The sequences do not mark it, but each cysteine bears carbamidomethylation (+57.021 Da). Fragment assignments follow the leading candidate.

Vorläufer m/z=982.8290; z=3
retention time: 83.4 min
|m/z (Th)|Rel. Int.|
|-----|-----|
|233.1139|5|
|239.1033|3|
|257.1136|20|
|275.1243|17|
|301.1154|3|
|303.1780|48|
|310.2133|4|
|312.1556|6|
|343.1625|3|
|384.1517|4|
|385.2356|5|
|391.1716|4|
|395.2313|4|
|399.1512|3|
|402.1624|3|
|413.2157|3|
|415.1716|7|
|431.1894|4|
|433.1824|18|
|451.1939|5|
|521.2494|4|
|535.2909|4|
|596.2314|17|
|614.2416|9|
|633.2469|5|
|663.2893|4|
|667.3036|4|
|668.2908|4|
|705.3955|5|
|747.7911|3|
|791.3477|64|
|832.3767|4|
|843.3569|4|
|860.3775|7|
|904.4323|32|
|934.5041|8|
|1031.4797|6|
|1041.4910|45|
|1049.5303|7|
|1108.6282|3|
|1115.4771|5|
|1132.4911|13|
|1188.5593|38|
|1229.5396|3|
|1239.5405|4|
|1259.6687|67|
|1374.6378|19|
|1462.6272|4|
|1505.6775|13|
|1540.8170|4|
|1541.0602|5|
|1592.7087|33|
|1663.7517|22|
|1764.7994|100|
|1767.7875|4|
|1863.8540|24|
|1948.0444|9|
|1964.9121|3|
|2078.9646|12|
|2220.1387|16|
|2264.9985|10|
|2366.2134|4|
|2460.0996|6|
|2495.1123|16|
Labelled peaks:
| m/z | ion |
|---|---|
| 535.2909 | y5 |
| 633.2469 | b5 |
| 705.3955 | y7 |
| 832.3767 | a7 |
| 843.3569 | b7-NH3 |
| 860.3775 | b7 |
| 934.5041 | y10 |
| 1049.5303 | y11 |
| 1132.4911 | b10 |
| 1259.6687 | y13 |
Proposed sequence: NICNMNLSNALLDTLPLDGTAGISAVMK, 90%
Molecular formula: C124H212N34O42S3
Theoretical neutral mass: 2945.4661 Da
Error: -0.3 ppm
Share of listed intensity explained: 15%
Bond coverage: 8 of 27
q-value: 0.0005
Neutral mass: 2945.465 Da

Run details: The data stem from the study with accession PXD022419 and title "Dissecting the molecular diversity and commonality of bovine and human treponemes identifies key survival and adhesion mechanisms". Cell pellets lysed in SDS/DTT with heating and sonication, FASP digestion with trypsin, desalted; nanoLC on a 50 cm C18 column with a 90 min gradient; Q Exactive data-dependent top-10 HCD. Sample details: organism: Treponema phagedenis; material: cell pellet. The peptides come from proteins digested with trypsin. Mass spectrometer: Q Exactive.